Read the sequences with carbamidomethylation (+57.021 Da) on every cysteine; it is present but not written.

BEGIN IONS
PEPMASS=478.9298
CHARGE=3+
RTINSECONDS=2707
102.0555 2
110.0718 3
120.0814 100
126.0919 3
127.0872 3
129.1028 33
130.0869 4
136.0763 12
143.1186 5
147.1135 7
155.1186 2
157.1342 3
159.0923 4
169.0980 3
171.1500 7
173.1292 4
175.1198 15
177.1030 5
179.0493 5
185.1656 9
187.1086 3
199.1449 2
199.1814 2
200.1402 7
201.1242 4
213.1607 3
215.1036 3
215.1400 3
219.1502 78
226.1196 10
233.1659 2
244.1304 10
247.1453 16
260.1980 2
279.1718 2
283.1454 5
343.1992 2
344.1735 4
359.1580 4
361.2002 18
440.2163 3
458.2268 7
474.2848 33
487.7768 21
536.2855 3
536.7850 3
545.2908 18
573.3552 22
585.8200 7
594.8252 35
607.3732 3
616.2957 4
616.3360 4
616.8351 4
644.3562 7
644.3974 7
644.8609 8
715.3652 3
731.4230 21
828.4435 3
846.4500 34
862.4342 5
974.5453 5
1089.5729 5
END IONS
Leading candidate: FVVDKDSAVLWR
Confidence: near certain
PTMs: none
Chemical formula: C67H103N17O18
Theoretical neutral mass: 1433.7667 Da
Precursor error: +0.6 ppm
Cleavages seen: 11 of 11
Neutral mass: 1433.768 Da
Termini: one end was not made by the enzyme
Order taken from the database: none
Fragment matches: 120.0814: imm(F); 159.0923: imm(W); 171.1500: int. VV-28; 175.1198: y1; 185.1656: int. VL-28; 187.1086: int. VD-28; 199.1449: int. VV; 213.1607: int. VL; 215.1036: int. VD; 219.1502: a2; 244.1304: int. DK; 247.1453: b2; 343.1992: int. VDK; 344.1735: y2-17; 359.1580: int. DKD; 361.2002: y2; 458.2268: int. VDKD; 474.2848: y3; 487.7768: y8^2; 536.2855: y9-18^2; 536.7850: y9-18^2 M+1; 545.2908: y9^2; 573.3552: y4; 585.8200: y10-18^2; 594.8252: y10^2; 644.3562: y11^2; 644.3974: y5; 644.8609: y11^2 M+1; 731.4230: y6; 828.4435: y7-18; 846.4500: y7; 862.4342: b8; 974.5453: y8; 1089.5729: y9

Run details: Protein digestion was performed with trypsin. MS2 spectra: HCD, acquired on Orbitrap Fusion Lumos.